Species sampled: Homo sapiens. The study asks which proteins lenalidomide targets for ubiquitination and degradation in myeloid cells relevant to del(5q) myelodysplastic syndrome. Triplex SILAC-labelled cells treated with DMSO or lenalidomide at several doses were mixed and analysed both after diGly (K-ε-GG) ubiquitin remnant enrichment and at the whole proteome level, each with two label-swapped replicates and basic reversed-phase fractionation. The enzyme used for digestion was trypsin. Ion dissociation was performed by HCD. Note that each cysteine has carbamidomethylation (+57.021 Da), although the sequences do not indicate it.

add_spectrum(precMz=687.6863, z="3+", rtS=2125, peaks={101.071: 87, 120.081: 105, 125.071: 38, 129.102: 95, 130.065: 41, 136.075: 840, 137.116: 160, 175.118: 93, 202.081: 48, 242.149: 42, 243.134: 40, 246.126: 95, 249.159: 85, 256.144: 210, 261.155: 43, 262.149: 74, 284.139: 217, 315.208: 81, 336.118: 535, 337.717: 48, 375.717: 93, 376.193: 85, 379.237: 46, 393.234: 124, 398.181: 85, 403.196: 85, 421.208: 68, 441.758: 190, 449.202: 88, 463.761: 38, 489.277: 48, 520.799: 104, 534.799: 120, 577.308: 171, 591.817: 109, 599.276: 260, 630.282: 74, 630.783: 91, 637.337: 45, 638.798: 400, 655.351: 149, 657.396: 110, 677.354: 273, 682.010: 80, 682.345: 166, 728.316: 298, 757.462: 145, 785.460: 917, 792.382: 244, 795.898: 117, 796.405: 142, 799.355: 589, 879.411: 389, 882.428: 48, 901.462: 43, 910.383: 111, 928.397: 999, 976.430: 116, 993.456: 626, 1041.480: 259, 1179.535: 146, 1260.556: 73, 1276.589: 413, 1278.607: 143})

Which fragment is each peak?
y1 at 175.118; y2 at 262.149; y3 at 376.193; y4 at 489.277; y6 at 677.354; y7 at 792.382; y8 at 879.411; y9 at 993.456; y10 at 1179.535; y11 at 1276.589; y11++ at 638.798; b6 at 657.396; b7 at 785.460; b7++ at 393.234; b8++ at 441.758; b9++ at 534.799; b10++ at 591.817; y9-NH3 at 976.430; y11-NH3++ at 630.282; a7 at 757.462; p-NH3+++ at 682.010; int. PWN at 398.181; immonium Q at 101.071; y11-NH3++ isotope at 630.783; p-NH3+++ isotope at 682.345

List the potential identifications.
RKTGTLQPWNSDSTLNSR, very strong, 99%

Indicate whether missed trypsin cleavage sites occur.
Total missed: 2 (after R1 and K2).

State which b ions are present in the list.
b6, b7, b8, b9 and b10.

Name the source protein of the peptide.
Rac GTPase-activating protein 1 (RACGAP1, Q9H0H5), residues 247 to 264.